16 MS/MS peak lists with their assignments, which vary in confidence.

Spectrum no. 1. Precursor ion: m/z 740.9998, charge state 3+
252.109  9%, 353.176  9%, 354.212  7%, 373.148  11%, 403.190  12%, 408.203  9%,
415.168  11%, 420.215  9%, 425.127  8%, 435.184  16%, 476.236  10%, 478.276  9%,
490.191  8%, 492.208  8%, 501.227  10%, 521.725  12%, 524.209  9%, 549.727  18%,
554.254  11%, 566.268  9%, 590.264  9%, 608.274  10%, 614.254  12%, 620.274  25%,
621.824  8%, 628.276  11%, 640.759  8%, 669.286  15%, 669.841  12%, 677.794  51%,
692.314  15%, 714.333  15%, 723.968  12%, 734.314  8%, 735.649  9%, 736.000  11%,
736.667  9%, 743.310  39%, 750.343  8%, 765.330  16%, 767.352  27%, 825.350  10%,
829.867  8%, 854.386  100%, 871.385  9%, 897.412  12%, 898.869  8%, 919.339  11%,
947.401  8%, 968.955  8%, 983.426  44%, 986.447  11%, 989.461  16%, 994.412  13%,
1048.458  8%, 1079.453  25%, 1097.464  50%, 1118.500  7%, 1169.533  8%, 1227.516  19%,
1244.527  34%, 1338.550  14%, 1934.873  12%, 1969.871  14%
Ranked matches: not identified

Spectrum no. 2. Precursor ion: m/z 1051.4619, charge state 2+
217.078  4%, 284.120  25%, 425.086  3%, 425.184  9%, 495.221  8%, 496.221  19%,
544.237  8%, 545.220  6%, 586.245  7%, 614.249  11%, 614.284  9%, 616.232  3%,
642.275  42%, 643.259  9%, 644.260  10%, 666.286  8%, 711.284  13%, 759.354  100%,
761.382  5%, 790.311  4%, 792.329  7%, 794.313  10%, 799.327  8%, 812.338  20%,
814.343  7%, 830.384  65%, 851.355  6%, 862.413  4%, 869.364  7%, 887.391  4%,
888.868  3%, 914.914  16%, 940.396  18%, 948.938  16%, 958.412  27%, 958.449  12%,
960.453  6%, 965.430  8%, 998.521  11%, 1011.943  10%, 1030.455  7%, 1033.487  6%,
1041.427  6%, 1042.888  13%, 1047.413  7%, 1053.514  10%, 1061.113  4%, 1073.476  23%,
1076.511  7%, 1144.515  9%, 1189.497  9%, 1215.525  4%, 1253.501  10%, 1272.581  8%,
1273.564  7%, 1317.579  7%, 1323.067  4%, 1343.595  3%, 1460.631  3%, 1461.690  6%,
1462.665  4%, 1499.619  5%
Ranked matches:
1) [Delta:H(2)C(2)]-AGEASAESTGAADGAAPEEGEAK 0.40
Assigned peaks:
759.354  y7
830.384  y8
958.449  y10
1073.476  y11
1144.515  y12
1215.525  y13
1272.581  y14
1460.631  y16
284.120  b3
642.275  b7
887.391  b10
958.412  b11
1343.595  b16
965.430  y21-H2O++
495.221  b6-H2O
711.284  b8-H2O
812.338  b9-H2O
869.364  b10-H2O
940.396  b11-H2O

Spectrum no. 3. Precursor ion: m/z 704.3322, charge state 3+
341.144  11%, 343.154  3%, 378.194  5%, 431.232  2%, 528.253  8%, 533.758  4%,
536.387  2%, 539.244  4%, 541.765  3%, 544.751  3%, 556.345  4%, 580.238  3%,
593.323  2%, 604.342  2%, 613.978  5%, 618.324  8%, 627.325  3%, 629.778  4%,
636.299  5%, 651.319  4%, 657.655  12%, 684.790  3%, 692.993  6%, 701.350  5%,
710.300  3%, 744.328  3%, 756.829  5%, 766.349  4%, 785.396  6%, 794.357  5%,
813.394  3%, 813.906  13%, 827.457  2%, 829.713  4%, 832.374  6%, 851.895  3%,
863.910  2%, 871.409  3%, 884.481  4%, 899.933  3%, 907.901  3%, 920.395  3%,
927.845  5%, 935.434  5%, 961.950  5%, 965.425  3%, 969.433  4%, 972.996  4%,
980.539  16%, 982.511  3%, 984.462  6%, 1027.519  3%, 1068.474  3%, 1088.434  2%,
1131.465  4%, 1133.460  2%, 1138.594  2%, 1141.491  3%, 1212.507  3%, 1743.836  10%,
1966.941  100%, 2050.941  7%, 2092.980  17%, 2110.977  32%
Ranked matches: no peptide assigned

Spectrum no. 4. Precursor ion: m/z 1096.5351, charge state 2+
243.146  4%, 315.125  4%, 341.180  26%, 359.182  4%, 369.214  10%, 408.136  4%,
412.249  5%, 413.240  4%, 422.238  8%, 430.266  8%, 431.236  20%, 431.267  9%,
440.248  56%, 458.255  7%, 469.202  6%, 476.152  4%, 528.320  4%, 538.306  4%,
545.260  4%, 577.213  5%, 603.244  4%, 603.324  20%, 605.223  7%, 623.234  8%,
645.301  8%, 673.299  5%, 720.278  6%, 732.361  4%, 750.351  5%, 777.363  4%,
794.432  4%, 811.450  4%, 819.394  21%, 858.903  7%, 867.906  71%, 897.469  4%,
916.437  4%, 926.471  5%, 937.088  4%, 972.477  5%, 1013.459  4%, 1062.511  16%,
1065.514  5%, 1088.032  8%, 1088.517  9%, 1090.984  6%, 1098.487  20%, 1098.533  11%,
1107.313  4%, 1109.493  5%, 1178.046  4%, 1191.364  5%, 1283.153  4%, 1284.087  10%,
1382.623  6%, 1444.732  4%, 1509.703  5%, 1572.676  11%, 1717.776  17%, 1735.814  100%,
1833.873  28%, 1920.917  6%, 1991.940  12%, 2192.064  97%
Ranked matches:
1) SLASVPQQN[Deamidated]GFSGVSETAGAQR 0.95
Assigned peaks:
431.236  y4
603.324  y6
732.361  y7
819.394  y8
1062.511  y11
1509.703  y15
867.906  y17++
1833.873  y18
1920.917  y19
1991.940  y20
458.255  b5
926.471  b9
1717.776  y17-NH3
858.903  y17-H2O++
341.180  b4-H2O
440.248  b5-H2O
430.266  a5
1088.032  precursor-NH3++
2192.064  precursor
469.202  int(PQQN[Deamidated])

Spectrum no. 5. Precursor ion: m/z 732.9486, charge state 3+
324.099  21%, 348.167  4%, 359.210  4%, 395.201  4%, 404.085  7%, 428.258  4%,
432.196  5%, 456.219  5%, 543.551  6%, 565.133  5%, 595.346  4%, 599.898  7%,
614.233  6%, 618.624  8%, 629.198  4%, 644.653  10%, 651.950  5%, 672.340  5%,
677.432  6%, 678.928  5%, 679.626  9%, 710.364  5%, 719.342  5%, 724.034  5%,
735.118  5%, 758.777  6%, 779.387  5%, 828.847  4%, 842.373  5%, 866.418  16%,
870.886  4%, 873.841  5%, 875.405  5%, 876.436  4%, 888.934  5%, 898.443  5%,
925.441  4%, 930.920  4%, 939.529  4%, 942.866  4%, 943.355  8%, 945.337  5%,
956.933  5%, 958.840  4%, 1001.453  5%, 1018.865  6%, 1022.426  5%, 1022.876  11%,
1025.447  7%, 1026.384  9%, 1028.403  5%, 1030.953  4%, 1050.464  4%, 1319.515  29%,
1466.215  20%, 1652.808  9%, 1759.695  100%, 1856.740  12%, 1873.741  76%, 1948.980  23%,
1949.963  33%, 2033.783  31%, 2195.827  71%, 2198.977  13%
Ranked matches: unidentified

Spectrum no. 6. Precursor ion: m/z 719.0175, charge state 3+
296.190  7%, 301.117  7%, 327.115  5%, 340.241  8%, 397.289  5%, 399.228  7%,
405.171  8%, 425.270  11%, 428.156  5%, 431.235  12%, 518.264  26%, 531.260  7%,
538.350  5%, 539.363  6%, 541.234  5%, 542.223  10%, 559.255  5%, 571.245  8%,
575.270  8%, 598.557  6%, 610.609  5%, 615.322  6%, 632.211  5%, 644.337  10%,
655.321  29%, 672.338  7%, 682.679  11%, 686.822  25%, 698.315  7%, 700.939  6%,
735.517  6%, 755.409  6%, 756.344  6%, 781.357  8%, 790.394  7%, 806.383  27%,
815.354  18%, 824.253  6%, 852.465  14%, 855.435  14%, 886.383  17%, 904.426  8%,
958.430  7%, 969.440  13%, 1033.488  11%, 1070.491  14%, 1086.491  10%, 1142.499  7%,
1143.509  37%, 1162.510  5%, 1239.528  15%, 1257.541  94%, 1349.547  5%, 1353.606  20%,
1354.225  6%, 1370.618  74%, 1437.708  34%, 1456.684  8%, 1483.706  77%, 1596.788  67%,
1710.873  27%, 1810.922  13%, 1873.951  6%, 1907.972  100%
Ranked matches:
1) C[Carbamidomethyl]SPTLLLLN[Deamidated]GQAAC[Carbamidomethyl]HSAQGR 0.95
Assigned peaks:
431.235  y4
518.264  y5
655.321  y6
815.354  y7
886.383  y8
1142.499  y11
1257.541  y12
1370.618  y13
1483.706  y14
1596.788  y15
855.435  y16++
1810.922  y17
1907.972  y18
559.255  b5
672.338  b6
1239.528  y12-H2O
1353.606  y13-NH3
790.394  y15-NH3++
327.115  b3-H2O
428.156  b4-H2O
541.234  b5-H2O
531.260  a5
644.337  a6

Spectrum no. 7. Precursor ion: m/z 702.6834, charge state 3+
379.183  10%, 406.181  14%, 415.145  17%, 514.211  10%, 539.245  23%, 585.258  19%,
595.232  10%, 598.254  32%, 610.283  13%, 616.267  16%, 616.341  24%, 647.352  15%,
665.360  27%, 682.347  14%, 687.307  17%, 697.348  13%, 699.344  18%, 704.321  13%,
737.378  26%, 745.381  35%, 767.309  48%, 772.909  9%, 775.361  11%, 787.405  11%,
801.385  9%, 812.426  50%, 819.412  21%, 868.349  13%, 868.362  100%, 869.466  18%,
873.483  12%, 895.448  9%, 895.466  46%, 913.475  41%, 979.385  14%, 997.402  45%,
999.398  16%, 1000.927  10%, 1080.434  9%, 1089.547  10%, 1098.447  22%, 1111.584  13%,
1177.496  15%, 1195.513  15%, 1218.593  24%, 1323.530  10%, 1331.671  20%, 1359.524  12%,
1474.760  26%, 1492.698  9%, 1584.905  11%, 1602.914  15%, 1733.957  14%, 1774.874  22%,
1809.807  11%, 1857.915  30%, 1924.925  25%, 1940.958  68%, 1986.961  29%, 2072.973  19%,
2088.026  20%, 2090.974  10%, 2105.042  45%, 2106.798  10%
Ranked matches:
1) FTT[Dehydrated]SDVAAIETDKEGVQNAK 0.35
2) FT[Dehydrated]TSDVAAIETDKEGVQNAK 0.30
3) FTTSD[Dehydrated]VAAIETDKEGVQNAK 0.10
4) FTTS[Dehydrated]DVAAIETDKEGVQNAK 0.10
These differ only in where the modification sits.
Assigned peaks (first sequence):
616.341  y6
745.381  y7
873.483  y8
1089.547  y10
1218.593  y11
1331.671  y12
737.378  y14++
1857.915  y18
704.321  b7
775.361  b8
1940.958  y19-H2O

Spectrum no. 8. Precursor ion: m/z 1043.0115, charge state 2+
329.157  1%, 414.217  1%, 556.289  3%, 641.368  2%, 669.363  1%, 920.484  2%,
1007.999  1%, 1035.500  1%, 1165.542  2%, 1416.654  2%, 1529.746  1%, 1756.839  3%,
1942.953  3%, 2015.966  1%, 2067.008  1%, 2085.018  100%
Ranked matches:
1) AAWGK[Acetyl]IGGHGAEYGAEALER 0.40
Assigned peaks:
1165.542  y11
1416.654  y14
1529.746  y15
1756.839  y17
1942.953  y18
329.157  b3
556.289  b5
669.363  b6
920.484  b9
2085.018  precursor

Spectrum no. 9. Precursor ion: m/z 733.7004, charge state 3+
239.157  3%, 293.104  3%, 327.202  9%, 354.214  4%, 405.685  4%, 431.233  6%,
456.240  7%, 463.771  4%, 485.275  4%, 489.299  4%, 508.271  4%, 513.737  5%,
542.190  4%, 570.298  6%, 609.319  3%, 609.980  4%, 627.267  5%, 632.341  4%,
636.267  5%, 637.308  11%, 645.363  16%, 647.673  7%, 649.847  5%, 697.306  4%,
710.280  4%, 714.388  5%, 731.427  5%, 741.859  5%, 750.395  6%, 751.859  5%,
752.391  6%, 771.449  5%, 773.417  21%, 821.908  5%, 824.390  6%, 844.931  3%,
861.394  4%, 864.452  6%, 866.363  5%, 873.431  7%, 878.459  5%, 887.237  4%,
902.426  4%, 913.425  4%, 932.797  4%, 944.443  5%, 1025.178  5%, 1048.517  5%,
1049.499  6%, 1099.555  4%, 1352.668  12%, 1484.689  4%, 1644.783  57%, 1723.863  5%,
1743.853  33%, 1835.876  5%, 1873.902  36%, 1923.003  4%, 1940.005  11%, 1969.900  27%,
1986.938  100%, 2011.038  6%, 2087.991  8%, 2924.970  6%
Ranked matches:
1) LVNEVYEVDETIQTLQQR with a sodium ion in place of a proton (+21.982 Da) (unlocalised) 0.40
Assigned peaks:
431.233  y3
645.363  y5
773.417  y6
1352.668  y11
1644.783  y13
1743.853  y14
1986.938  y16
327.202  b3
456.240  b4
485.275  y8-H2O++
1099.555  y9-NH3
1969.900  y16-NH3

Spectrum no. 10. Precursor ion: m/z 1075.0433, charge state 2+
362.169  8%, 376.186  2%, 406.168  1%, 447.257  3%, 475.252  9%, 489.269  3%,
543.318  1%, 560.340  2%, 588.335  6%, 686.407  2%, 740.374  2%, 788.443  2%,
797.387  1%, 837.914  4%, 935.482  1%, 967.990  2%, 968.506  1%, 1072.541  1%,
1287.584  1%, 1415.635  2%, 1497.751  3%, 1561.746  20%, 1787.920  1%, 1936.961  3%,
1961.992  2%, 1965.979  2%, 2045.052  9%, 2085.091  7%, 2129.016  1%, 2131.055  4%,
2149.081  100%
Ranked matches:
1) VDFILPMNFHM[Oxidation]TGELLQK 0.90
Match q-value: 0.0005
Assigned peaks:
788.443  y7
935.482  y8
1072.541  y9
1561.746  y13
837.914  y14++
1787.920  y15
967.990  y16++
362.169  b3
475.252  b4
588.335  b5
1497.751  y13-CH4SO
447.257  a4
560.340  a5
2149.081  precursor
376.186  int(DFI)
489.269  int(DFIL)

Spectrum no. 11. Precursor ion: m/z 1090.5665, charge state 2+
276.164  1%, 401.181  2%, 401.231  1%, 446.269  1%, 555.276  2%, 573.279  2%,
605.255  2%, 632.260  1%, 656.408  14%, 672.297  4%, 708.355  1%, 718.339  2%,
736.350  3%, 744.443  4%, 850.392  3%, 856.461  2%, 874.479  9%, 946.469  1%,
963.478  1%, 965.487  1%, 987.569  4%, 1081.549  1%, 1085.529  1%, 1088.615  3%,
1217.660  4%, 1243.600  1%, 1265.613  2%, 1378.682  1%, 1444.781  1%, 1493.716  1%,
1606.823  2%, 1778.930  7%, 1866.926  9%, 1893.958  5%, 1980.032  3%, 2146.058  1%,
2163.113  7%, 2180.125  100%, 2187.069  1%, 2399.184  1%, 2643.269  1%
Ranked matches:
1) LSISGN[Deamidated]YNLETLMSPLGITR 0.95
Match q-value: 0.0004
Assigned peaks:
276.164  y2
446.269  y4
656.408  y6
874.479  y8
987.569  y9
1088.615  y10
1217.660  y11
1444.781  y13
1866.926  y17
1980.032  y18
573.279  b6
736.350  b7
850.392  b8
963.478  b9
856.461  y8-H2O
555.276  b6-H2O
718.339  b7-H2O
708.355  a7
1081.549  precursor-H2O++
2180.125  precursor

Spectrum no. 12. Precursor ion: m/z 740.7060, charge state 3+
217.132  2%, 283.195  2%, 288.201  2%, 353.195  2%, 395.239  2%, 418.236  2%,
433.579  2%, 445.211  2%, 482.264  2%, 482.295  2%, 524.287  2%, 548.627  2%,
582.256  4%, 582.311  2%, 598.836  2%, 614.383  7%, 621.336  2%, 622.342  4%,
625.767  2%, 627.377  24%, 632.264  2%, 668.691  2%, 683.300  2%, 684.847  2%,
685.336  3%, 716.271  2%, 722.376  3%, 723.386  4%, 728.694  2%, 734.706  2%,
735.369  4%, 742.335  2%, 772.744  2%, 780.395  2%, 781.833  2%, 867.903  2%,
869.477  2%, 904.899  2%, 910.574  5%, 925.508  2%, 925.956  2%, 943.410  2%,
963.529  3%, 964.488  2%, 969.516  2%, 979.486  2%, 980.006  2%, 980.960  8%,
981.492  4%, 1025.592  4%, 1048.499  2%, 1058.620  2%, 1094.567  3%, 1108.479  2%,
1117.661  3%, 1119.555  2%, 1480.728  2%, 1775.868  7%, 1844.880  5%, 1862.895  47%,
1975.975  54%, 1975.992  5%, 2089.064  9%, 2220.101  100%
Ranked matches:
1) MLISSEDVLHSWAVPSLGLK with a calcium ion in place of two protons (+37.947 Da); the site is not settled 0.40
Assigned peaks:
614.383  y6
780.395  y14++
1775.868  y16
1862.895  y17
1975.975  y18
2089.064  y19
582.256  b10++
625.767  b11++
980.960  b18++
1844.880  y17-H2O
979.486  y18-H2O++
734.706  precursor-H2O+++
2220.101  precursor

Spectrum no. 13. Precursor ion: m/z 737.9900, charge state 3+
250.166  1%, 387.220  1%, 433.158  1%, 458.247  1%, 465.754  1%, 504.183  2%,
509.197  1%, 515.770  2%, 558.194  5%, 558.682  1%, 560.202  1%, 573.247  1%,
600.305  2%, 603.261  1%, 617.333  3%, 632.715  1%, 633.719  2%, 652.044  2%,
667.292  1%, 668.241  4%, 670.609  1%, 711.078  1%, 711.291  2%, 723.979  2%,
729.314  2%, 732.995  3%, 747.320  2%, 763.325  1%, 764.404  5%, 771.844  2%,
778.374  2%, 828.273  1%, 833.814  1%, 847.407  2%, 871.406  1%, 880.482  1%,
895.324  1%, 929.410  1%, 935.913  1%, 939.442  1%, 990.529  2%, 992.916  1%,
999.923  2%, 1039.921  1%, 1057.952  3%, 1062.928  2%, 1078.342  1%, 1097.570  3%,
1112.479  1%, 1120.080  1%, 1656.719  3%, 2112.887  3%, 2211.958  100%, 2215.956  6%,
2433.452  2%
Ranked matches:
1) VNENVDGSFDYGIFQINSR with a calcium ion in place of two protons (+37.947 Da) (unlocalised) 0.40
Assigned peaks:
617.333  y5
764.404  y6
1097.570  y9
999.923  y17++
2112.887  y18
600.305  y5-NH3
2211.958  precursor

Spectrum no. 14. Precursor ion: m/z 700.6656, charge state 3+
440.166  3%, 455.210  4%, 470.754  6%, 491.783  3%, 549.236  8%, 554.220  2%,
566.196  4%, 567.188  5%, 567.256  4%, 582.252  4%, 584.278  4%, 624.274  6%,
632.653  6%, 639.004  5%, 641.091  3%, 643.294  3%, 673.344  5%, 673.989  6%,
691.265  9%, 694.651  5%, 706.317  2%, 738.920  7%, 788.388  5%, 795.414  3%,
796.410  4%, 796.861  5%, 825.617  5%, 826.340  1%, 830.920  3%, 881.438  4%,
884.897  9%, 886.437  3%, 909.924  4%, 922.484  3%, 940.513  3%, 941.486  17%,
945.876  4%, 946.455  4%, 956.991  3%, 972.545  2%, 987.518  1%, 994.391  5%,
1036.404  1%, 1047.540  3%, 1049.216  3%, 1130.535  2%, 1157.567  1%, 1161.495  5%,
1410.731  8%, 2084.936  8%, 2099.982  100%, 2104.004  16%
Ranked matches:
1) HAC[Carbamidomethyl]AHNPTGVDPRPEQWK 0.45
Assigned peaks:
940.513  y7
470.754  y7++
830.920  y14++
946.455  y16++
440.166  b4
691.265  b6
922.484  y7-H2O
694.651  precursor-H2O+++
2099.982  precursor

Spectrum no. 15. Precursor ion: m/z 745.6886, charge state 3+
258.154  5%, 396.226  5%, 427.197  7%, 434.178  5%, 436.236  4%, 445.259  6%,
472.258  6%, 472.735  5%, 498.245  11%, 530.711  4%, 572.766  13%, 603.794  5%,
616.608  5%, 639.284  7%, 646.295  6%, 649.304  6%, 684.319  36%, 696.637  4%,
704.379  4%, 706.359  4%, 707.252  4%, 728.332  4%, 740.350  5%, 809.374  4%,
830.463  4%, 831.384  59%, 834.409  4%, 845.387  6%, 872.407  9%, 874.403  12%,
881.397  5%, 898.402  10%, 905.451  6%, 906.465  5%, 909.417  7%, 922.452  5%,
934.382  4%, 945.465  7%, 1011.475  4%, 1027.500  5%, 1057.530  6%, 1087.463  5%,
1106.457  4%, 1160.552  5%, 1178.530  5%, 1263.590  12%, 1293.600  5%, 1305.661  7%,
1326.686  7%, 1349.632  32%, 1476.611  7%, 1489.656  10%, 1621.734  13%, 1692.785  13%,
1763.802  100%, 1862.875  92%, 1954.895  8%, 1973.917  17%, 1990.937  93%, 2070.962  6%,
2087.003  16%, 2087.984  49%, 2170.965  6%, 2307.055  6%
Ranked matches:
1) FPQVAATGDGPDIIFWAHDR plus a sodium ion in place of a proton (+21.982 Da), site not determined 0.90
Assigned peaks:
427.197  y3
498.245  y4
684.319  y5
831.384  y6
472.735  y7++
1621.734  y14
1692.785  y15
1763.802  y16
1862.875  y17
1990.937  y18
2087.984  y19
472.258  b4
909.417  b9
1178.530  b12
1973.917  y18-NH3
2070.962  y19-NH3
396.226  int(PQVA)

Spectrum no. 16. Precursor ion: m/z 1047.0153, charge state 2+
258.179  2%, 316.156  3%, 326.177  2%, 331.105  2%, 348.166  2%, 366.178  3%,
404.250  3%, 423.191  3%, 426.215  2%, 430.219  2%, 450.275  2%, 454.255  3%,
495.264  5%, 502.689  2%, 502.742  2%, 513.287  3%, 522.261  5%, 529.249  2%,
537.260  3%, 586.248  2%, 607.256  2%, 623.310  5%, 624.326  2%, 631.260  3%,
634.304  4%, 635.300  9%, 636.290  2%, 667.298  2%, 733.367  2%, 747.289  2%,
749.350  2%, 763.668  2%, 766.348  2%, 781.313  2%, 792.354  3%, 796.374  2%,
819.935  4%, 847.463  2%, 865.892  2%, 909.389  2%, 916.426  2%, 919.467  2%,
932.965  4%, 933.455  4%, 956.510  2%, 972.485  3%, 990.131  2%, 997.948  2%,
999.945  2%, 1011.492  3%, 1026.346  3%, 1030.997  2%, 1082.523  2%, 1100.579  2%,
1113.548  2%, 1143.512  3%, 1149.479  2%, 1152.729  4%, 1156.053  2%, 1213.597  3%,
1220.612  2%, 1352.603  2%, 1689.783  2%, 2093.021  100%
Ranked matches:
1) N[Deamidated]LHGVTGSLMTDTDFVSAVK 0.80
Assigned peaks:
404.250  y4
1082.523  y10
1213.597  y11
932.965  y18++
366.178  b3
423.191  b4
522.261  b5
623.310  b6
1011.492  b10
1689.783  b16
348.166  b3-H2O
749.350  b8-H2O
2093.021  precursor

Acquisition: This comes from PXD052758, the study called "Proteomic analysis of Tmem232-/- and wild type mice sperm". Sample from Mus musculus. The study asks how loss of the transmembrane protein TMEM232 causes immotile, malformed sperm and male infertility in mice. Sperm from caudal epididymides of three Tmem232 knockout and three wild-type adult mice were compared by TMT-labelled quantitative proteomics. The proteins underwent trypsin digestion. Instrument of acquisition: timsTOF Pro. Fragment peaks have been charge-reduced to 1+ wherever their charge could be determined.